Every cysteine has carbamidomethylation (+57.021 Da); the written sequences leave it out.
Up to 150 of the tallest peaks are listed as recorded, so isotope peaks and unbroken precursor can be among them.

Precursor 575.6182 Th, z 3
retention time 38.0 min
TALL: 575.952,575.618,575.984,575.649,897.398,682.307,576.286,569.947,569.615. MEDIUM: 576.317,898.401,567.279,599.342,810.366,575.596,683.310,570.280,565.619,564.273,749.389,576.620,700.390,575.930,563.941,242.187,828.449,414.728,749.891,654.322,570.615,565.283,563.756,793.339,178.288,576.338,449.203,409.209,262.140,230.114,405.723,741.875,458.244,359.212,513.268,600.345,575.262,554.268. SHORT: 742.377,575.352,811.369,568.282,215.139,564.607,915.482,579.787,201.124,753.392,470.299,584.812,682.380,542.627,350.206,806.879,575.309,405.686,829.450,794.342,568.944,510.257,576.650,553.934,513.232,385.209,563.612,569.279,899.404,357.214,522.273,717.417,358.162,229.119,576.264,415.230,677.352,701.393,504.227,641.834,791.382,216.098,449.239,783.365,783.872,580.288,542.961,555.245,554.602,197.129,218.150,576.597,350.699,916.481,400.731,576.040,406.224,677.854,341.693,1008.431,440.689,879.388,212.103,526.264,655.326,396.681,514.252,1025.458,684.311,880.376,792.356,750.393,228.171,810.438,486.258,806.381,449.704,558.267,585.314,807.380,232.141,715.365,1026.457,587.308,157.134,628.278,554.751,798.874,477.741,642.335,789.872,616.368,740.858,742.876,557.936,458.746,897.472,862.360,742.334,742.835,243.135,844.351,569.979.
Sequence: LKDLETQSQDGTFDK [firm]
Modifications: none | Formula: C73H117N19O29 | Error: +3.7 ppm | Matched intensity: 59% | Protein match: Small ribosomal subunit protein uS2 (rpsB, P0A7V2) | Species: Escherichia coli
Labelled peaks: 262.140 y2, 409.209 y3, 510.257 y4, 567.279 y5, 682.307 y6, 810.366 y7, 405.686 y7^2+, 897.398 y8, 449.203 y8^2+, 1025.458 y9, 513.232 y9^2+, 563.756 y10^2+, 628.278 y11^2+, 742.334 y13^2+, 806.381 y14^2+, 242.187 b2, 357.214 b3, 470.299 b4, 599.342 b5, 700.390 b6, 350.699 b6^2+, 828.449 b7, 414.728 b7^2+, 915.482 b8, 458.244 b8^2+, 522.273 b9^2+, 579.787 b10^2+, 789.872 b14^2+, 792.356 y7-18, 793.339 y7-17, 396.681 y7-18^2+, 879.388 y8-18, 880.376 y8-17, 440.689 y8-17^2+, 1008.431 y9-17, 504.227 y9-18^2+, 554.751 y10-18^2+, 555.245 y10-17^2+, 682.380 b6-18, 341.693 b6-18^2+, 810.438 b7-18, 405.723 b7-18^2+, 897.472 b8-18, 449.239 b8-18^2+, 513.268 b9-18^2+, 569.615 parent-18^3+, 575.618 parent^3+, 201.124 int. DL-28, 212.103 int. TQ-18, 215.139 int. LE-28, 216.098 int. QS, 229.119 int. DL, 230.114 int. TQ, 243.135 int. LE, 358.162 int. DLE, 486.258 int. KDLE, 406.224 b7-18^2+ iso1, 415.230 b7^2+ iso1, 449.704 y8^2+ iso1, 458.746 b8^2+ iso1, 568.282 y5 iso1, 569.947 parent-18^3+ iso1, 570.280 parent-18^3+ iso2, 570.615 parent-18^3+ iso3, 575.952 parent^3+ iso1, 580.288 b10^2+ iso1, 600.345 b5 iso1, 683.310 y6 iso1, 684.311 y6 iso2, 701.393 b6 iso1, 742.835 y13^2+ iso1, 794.342 y7-17 iso1, 806.879 y14^2+ iso1, 807.380 y14^2+ iso2, 811.369 y7 iso1, 829.450 b7 iso1, 898.401 y8 iso1, 899.404 y8 iso2, 916.481 b8 iso1, 1026.457 y9 iso1

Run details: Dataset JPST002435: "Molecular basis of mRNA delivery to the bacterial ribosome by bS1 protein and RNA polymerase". The sample analysed here came from Escherichia coli. Experimental condition: fraction: peptide SEC fraction 10. The peptides result from digestion with trypsin. MS2 spectra: HCD, acquired on Orbitrap Fusion Lumos.